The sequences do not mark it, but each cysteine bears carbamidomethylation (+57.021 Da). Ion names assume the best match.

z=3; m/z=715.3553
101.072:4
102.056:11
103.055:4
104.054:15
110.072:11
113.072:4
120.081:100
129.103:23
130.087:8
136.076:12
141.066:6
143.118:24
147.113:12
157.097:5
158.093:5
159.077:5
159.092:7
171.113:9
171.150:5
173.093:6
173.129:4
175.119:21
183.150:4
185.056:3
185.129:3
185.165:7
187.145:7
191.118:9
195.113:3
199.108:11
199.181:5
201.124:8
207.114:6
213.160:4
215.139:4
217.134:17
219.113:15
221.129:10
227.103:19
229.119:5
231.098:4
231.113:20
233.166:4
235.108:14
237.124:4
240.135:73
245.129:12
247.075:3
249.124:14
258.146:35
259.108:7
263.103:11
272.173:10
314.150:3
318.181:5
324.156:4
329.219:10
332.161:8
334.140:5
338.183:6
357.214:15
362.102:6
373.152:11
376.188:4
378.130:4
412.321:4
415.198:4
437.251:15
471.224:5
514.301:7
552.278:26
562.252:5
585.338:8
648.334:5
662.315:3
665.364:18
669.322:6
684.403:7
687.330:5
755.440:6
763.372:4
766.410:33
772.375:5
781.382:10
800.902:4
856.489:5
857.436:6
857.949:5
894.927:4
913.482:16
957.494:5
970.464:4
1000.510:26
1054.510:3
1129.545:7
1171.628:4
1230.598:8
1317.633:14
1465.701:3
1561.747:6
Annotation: 175.119 (y1), 338.183 (y2), 437.251 (y3), 552.278 (y4), 665.364 (y5), 766.410 (y6), 913.482 (y7), 1000.510 (y8), 1129.545 (y9), 1230.598 (y10), 1317.633 (y11), 1561.747 (y13), 781.382 (y13^2), 159.077 (b2), 258.146 (b3), 357.214 (b4), 158.093 (y1-NH3), 648.334 (y5-NH3), 772.375 (y13-H2O^2), 141.066 (b2-H2O), 240.135 (b3-H2O), 329.219 (a4), 173.129 (int(TV-CO)), 187.145 (int(TL-CO)), 199.108 (int(PE-CO)), 201.124 (int(TV)), 207.114 (int(FS-CO)), 215.139 (int(TL)), 217.134 (int(PF-CO)), 221.129 (int(FT-CO)), 227.103 (int(PE)), 229.119 (int(LD)), 231.098 (int(TE)), 231.113 (int(FT-H2O)), 235.108 (int(FS)), 245.129 (int(PF)), 249.124 (int(FT)), 314.150 (int(PFS-H2O)), 324.156 (int(PEP)), 332.161 (int(PFS)), 471.224 (int(PEPF)), 562.252 (int(PFSTE)), 102.056 (E immonium), 120.081 (F immonium), 136.076 (Y immonium)
Top hit: GTVVPEPFSTESFTLDVYR
Match probability: 99%
Modified residues: none | Theoretical neutral mass: 2143.0474 Da | Bonds covered: 15 of 18 | Source protein: UDP-N-acetylglucosamine transferase subunit ALG13 (ALG13, Q9NP73) | Residues: 44-62 | Precursor neutral mass: 2143.044 Da

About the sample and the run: Organism: Homo sapiens. Sample details: material: kidney tissue; method: LC-MS/MS, Q Exactive HF. Cleavage enzyme: trypsin. The experiment used HCD for fragmentation.